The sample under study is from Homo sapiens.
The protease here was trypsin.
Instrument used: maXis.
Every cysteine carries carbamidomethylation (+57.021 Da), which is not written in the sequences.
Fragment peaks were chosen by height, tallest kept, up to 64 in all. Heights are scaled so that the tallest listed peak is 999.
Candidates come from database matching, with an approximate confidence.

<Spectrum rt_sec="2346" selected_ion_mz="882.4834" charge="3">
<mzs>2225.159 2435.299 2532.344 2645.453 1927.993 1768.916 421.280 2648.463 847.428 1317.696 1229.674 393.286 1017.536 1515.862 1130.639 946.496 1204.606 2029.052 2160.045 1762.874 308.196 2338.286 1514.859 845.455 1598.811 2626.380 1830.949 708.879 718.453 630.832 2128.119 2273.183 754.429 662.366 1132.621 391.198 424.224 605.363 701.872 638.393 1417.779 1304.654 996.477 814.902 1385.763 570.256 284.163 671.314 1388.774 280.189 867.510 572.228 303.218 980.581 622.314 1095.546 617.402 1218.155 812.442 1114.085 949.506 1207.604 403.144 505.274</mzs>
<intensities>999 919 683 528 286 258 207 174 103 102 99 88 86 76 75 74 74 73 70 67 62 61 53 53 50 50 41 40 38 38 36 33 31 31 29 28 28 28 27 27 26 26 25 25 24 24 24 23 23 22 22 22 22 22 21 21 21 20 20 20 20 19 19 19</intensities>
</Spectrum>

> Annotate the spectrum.
303.218 y2 +RK | 505.274 y4 +SD | 847.428 y8 | 424.224 y8^2 | 946.496 y9 +V | 1017.536 y10 +A | 1229.674 y12 +VI | 1385.763 y14 +GV | 1830.949 y19 | 1927.993 y20 +P | 2029.052 y21 +T | 2128.119 y22 +V | 2225.159 y23 +P | 2338.286 y24 +L | 2435.299 y25 +P | 1218.155 y25^2 | 812.442 y25^3 | 2532.344 y26 +P | 308.196 b3 +LPP | 421.280 b4 +L | 617.402 b6 +PV | 718.453 b7 +T | 1132.621 b11 | 1317.696 b14 +GAG | 393.286 a4 | 2645.453 parent | 605.363 int. PPLPVT

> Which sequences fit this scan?
- LPPLPVTPGMEGAGVVIAVGEGVSDRK: near certain, 99%